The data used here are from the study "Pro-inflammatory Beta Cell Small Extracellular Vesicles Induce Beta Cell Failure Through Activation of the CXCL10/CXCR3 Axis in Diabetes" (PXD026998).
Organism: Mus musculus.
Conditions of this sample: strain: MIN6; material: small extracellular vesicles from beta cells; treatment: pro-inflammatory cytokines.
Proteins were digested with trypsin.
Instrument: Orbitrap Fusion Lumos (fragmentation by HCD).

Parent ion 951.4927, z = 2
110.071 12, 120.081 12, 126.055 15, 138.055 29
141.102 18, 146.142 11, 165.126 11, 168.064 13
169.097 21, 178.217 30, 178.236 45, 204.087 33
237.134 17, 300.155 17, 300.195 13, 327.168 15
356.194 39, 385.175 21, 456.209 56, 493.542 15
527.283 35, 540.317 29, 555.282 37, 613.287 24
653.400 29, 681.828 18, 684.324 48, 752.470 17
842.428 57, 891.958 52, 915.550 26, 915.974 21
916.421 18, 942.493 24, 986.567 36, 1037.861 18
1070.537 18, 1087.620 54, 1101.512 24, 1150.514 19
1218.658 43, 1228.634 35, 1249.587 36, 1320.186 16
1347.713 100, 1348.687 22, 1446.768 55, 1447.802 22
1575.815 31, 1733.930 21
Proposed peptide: APSAEVEMTAYVILAHVT
Match probability: 99%
Other possibilities: n/a
Modified residues: none
Molecular formula: C85H136N20O27S
Error: +5.5 ppm
Share of listed intensity explained: 69%
Bonds covered: 14 of 17
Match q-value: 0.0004
Source protein: Alpha-2-macroglobulin (A2M, Q7SIH1)
Specificity: one end was not made by the enzyme
Residues the ladder does not order: S3-A4, A10-Y11, L14-A15
Peak assignments:
y3+: 356.194
y5+: 540.317
y6+: 653.400
y7+: 752.470
y9+: 986.567
y10+: 1087.620
y11+: 1218.658
y12+: 1347.713
y13+: 1446.768
y14+: 1575.815
y17++: 915.974
b2+: 169.097
b4+: 327.168
b5+: 456.209
b6+: 555.282
b7+: 684.324
b9+: 916.421
b11+: 1150.514
b12+: 1249.587
b16++: 842.428
b17++: 891.958
a2+: 141.102
a6+: 527.283
precursor-H2O++: 942.493
internal-HV: 237.134
internal-AEV: 300.155
internal-PSAE: 385.175
internal-PSAEVE: 613.287
imm(H): 110.071